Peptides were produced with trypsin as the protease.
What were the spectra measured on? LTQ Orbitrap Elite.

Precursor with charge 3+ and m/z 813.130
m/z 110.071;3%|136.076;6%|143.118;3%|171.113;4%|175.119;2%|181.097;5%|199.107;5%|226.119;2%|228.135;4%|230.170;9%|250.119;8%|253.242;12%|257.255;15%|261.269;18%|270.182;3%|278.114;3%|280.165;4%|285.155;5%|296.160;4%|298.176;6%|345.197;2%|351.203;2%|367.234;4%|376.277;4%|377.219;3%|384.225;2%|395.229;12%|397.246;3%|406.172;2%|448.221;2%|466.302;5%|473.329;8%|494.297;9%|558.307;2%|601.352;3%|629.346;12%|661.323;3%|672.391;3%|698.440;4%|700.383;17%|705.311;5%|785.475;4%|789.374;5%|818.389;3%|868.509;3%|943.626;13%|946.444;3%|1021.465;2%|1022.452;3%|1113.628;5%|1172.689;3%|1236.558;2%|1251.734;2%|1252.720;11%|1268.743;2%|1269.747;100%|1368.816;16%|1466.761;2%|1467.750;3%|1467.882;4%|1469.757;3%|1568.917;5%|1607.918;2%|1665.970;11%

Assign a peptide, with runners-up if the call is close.
VGINYQPPTVVPGGDLAK(tmt)VQR
Confidence: 99%

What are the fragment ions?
{"175.119": "y1", "943.626": "y6", "1172.689": "y9", "1269.747": "y10", "1368.816": "y11", "1467.882": "y12", "1568.917": "y13", "1665.970": "y14", "270.182": "b3", "384.225": "b4", "1251.734": "y10-H2O", "1252.720": "y10-NH3", "143.118": "internal GI-CO", "171.113": "internal GI", "181.097": "internal PT-H2O", "199.107": "internal PT", "226.119": "internal QP", "228.135": "internal IN", "250.119": "internal NY-CO", "278.114": "internal NY", "280.165": "internal PTV-H2O", "285.155": "internal GIN", "296.160": "internal PPT", "298.176": "internal PTV", "395.229": "internal PPTV", "397.246": "internal PTVV", "406.172": "internal NYQ", "448.221": "internal GINY", "494.297": "internal PPTVV", "136.076": "Y immonium", "230.170": "cleaved tag"}

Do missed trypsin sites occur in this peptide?
1; cleavage was missed after K18.

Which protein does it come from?
Tubulin alpha chain (MGAL_10B077744, A0A8B6EK82), residues 394 to 414; the same sequence is also encoded elsewhere (other genes: 14).

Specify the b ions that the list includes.
b3 and b4.